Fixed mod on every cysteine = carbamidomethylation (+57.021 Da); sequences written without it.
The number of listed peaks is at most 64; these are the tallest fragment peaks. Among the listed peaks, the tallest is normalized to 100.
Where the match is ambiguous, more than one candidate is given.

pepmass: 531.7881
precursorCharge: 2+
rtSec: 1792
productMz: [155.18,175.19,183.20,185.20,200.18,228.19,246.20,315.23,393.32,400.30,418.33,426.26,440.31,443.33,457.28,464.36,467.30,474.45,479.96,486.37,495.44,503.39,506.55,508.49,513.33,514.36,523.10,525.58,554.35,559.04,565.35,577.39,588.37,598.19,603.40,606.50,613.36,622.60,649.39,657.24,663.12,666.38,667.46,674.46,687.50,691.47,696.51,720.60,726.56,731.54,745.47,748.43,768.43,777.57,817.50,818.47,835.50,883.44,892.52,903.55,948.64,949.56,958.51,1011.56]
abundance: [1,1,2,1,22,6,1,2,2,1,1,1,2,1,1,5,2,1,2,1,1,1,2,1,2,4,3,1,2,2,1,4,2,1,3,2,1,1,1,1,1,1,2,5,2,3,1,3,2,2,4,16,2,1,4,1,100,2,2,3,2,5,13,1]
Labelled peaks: {"393.32": "y3 +FAR", "464.36": "y4 +A", "577.39": "y5 +L", "691.47": "y6 +N", "748.43": "y7 +G", "835.50": "y8 +S", "674.46": "y6-NH3", "200.18": "a2"}
Call: NISGNLAFAR 0.99
Chemical formula: C46H75N15O14; Calculated mass: 1061.5618 Da; Precursor mass error: -0.1 ppm; Explained intensity: 58%; Bond coverage: 6 of 9; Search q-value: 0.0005

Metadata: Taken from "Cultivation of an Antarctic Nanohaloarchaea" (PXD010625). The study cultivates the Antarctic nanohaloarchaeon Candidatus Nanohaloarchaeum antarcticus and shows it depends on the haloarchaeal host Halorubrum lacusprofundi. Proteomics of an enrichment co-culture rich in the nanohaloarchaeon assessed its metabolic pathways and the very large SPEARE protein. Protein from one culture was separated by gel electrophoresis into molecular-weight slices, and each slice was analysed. Conditions of this sample: run type: fraction series; organism: Candidatus Nanohaloarchaeum antarcticus with Halorubrum lacusprofundi (enrichment co-culture); material: cells (whole cell protein extract); extract: SDS-PAGE gel slice, in-gel trypsin digest; fraction: gel slice below 52 kDa. Peptides were generated by digestion with trypsin. Note that the instrument was Orbitrap Fusion Lumos. The fragment scans are low resolution (about ±0.5 m/z).